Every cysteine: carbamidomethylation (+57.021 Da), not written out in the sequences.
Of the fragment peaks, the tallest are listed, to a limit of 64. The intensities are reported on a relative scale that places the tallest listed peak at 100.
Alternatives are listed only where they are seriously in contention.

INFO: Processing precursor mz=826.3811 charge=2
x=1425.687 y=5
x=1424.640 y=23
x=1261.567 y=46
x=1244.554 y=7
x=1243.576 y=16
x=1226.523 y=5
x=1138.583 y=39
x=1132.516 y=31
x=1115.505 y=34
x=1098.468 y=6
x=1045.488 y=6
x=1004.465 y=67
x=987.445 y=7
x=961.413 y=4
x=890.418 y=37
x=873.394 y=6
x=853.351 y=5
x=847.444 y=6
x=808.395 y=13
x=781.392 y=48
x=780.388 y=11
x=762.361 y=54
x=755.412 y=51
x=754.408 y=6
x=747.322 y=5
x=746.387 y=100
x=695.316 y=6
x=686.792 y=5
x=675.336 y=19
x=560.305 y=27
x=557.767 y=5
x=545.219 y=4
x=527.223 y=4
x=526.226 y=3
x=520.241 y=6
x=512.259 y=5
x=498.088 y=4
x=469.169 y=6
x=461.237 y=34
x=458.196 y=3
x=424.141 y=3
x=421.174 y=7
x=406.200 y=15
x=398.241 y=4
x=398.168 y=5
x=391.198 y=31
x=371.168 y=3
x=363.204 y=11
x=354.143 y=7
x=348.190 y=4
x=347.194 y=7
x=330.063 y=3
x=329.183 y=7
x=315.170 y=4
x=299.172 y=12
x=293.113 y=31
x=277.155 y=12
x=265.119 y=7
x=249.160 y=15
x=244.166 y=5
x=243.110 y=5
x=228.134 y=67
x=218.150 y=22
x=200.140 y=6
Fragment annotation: a2 200.140 | y2 218.150 | b2 228.134 | int QN 243.110 | int LY-CO 249.160 | int YE-CO 265.119 | int LY 277.155 | int YE 293.113 | y3-H2O 329.183 | y3 347.194 | a3 363.204 | int QNQ 371.168 | b3 391.198 | int LYE 406.200 | int YEQ 421.174 | y4 461.237 | b4 520.241 | y10-H2O++ 557.767 | y5 560.305 | y6 675.336 | y7 762.361 | y8-NH3 873.394 | y9-NH3 987.445 | y9 1004.465 | y10-NH3 1115.505 | y10 1132.516 | y11-NH3 1244.554 | y11 1261.567 | y12 1424.640
Interpretation: (carb)-ALYEQNQSDVNEAK
Certainty: 0.99
Could also be: none found
Calculated monoisotopic mass: 1650.7485 Da
Precursor mass error: -0.5 ppm
Bonds covered: 10 of 13
Species: Homo sapiens
Order taken from the database: A1-L2, N6-Q7, A13-K14

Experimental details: Taxon: Homo sapiens. Digest: trypsin. Tandem mass spectra were obtained by HCD.